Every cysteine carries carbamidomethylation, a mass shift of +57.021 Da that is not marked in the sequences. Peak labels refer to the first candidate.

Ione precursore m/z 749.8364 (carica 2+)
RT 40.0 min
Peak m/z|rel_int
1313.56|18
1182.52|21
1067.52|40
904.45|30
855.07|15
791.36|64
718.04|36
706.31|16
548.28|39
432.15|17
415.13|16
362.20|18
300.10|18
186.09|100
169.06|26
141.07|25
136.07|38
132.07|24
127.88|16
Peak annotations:
136.07 → immonium Y
169.06 → b2-NH3
186.09 → b2
300.10 → b3-NH3
362.20 → y3
415.13 → b4-NH3
432.15 → b4
548.28 → y4
791.36 → y6
904.45 → y7
1067.52 → y8
1313.56 → y10
Best hit: ANMDYINEWNTK
Confidence in the match: confident, 99%
Other contenders: n/a
Explained intensity: 73%
Backbone bonds with an ion: 6 of 11
Measured neutral mass: 1497.658 Da
Order taken from the database: A1-N2, M3-D4, N7-E8, N10-K12

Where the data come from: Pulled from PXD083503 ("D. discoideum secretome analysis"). Species of origin: Dictyostelium discoideum. Cells starved 6 h at 50 million cells/mL in phosphate buffer-sorbitol with CaCl2; supernatant cleared by successive centrifugations and 0.22 µm filtration; proteins identified by ESI-LC-MS/MS on a Q Exactive. Experimental condition: material: culture supernatant (secretome); treatment: starvation; time: 6 h; medium: phosphate buffer-sorbitol with 100 µM CaCl2. Peptides were produced with trypsin as the protease. Acquired on Q Exactive.